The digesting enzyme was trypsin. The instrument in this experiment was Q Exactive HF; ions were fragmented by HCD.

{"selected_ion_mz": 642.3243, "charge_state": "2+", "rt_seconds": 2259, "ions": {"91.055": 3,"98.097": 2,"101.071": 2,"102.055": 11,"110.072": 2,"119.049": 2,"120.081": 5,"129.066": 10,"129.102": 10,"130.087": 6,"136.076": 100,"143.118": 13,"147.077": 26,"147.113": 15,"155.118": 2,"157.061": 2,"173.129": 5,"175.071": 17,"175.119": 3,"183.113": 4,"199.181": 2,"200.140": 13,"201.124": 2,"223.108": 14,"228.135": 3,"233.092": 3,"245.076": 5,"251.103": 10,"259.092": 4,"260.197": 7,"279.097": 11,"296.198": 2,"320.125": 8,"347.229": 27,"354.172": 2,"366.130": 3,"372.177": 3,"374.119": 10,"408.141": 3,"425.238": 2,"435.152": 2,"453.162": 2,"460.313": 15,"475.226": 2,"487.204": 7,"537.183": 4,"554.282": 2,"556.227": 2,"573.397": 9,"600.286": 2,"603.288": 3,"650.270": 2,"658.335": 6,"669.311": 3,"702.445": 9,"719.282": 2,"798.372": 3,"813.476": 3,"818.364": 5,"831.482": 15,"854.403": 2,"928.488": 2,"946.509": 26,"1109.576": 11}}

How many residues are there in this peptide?
Length: 11 residues.

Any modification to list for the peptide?
No, nothing to report.

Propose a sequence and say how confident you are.
SSYDEEIISLK
Match confidence: 99%
Close rivals: -

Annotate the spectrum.
102.06 is imm(E), 129.10 is y1-H2O, 130.09 is y1-NH3, 136.08 is imm(Y), 147.08 is a2, 147.11 is y1, 157.06 is b2-H2O, 173.13 is internal-IS-CO, 175.07 is b2, 183.11 is internal-IS-H2O, 201.12 is internal-IS, 223.11 is internal-SY-CO, 233.09 is internal-SY-H2O, 245.08 is internal-DE, 251.10 is internal-SY, 259.09 is internal-EE, 260.20 is y2, 279.10 is internal-YD, 320.13 is b3-H2O, 347.23 is y3, 366.13 is internal-SYD, 372.18 is internal-EEI, 374.12 is internal-DEE, 408.14 is internal-YDE, 435.15 is b4-H2O, 453.16 is b4, 460.31 is y4, 487.20 is internal-DEEI, 537.18 is internal-YDEE, 573.40 is y5, 702.45 is y6, 813.48 is y7-H2O, 831.48 is y7, 946.51 is y8, 1109.58 is y9

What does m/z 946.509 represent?
That peak, m/z 946.509, is y8: the last 8 residues (DEEIISLK), charge 1+.

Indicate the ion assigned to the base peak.
The peak at m/z 136.076 comes from imm(Y), that is, the immonium ion of tyrosine.